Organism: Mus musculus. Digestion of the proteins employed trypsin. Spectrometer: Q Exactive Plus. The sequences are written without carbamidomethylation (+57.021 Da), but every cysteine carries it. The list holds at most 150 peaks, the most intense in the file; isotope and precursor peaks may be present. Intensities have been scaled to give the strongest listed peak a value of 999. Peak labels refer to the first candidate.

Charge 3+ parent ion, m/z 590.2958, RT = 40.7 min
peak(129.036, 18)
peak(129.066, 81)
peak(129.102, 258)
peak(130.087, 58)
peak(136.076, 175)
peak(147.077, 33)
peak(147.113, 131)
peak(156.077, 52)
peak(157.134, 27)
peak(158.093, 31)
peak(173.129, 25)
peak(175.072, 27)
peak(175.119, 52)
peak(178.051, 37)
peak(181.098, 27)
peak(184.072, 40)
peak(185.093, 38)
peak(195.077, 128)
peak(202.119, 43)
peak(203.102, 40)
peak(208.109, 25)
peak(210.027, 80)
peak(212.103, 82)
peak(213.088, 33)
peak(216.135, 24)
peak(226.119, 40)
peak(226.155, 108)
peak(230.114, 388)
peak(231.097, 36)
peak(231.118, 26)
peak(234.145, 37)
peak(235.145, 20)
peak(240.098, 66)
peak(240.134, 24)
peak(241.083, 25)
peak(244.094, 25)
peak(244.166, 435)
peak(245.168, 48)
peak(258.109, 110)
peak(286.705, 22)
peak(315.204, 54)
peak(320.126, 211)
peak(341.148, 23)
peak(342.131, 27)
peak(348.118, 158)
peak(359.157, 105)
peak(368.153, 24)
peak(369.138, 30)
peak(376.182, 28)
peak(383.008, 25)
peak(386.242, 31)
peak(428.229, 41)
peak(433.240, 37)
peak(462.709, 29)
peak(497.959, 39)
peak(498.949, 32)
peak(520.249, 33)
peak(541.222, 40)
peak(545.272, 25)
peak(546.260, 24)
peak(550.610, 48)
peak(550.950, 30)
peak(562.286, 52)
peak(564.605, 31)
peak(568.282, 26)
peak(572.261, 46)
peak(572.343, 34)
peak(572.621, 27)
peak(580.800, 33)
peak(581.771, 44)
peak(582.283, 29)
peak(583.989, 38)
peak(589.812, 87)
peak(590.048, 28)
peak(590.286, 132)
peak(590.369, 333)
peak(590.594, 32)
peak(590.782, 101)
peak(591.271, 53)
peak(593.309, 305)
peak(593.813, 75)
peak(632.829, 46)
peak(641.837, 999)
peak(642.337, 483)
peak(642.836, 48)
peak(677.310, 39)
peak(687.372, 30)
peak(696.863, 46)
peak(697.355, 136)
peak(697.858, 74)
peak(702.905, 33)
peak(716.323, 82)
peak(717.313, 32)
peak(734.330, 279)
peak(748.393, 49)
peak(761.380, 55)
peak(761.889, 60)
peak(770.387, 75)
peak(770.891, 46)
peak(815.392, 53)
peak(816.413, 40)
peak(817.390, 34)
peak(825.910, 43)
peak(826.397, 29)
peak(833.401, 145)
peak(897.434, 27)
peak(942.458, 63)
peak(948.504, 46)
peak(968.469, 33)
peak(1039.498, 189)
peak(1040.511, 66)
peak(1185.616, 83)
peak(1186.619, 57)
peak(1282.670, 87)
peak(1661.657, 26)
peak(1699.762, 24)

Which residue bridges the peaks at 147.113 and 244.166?
The interval measures 97.053 and matches proline (P), residue mass 97.053.

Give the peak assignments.
147.113: y1 +K, 244.166: y2 +P, 315.204: y3 +A, 386.242: y4 +A, 572.343: y6 +SV, 687.372: y7 +D, 816.413: y8 +E, 1185.616: y12, 593.309: y12++, 1282.670: y13 +P, 641.837: y13++, 770.387: y15++ +EQ, 230.114: b2 +TQ, 359.157: b3 +E, 129.102: y1-H2O, 130.087: y1-NH3, 226.155: y2-H2O, 632.829: y13-H2O++, 696.863: y14-H2O++, 697.355: y14-NH3++, 761.380: y15-H2O++, 825.910: y16-NH3++, 212.103: b2-H2O, 213.088: b2-NH3, 341.148: b3-H2O, 342.131: b3-NH3, 202.119: a2, 216.135: int(SK), 226.119: int(QP), 240.098: int(QE-H2O), 240.134: int(AAP), 258.109: int(QE), 231.118: b2 M+1, 245.168: y2 M+1, 593.813: y12++ M+1, 642.337: y13++ M+1, 642.836: y13++ M+2, 697.858: y14-NH3++ M+1, 770.891: y15++ M+1, 1186.619: y12 M+1

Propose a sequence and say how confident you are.
- TQEQPPGSKEDSVAAPK | 99%

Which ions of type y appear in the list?
y1, y2, y3, y4, y6, y7, y8, y12, y13 and y15.

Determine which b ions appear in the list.
b2 and b3.